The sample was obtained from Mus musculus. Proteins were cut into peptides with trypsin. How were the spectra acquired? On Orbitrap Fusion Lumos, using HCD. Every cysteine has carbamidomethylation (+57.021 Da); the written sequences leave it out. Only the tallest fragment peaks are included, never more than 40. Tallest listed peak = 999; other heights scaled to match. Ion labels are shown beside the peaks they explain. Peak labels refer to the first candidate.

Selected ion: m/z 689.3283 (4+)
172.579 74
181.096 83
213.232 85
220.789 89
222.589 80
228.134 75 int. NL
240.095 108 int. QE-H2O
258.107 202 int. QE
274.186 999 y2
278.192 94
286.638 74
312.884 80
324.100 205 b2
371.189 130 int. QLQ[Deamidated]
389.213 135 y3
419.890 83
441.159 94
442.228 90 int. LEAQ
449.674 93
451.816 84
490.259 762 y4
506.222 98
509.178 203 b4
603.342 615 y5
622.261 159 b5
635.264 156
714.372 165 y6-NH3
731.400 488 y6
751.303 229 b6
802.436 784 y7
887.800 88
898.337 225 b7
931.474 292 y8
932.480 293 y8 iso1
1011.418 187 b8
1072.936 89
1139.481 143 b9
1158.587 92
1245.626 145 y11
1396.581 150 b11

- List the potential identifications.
  YCGQLQ[Deamidated]M[Oxidation]IQEQISNLEAQITDVR
Reliability: 98%

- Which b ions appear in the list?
  b2, b4, b5, b6, b7, b8, b9 and b11.

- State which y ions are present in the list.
  y2, y3, y4, y5, y6, y7, y8 and y11.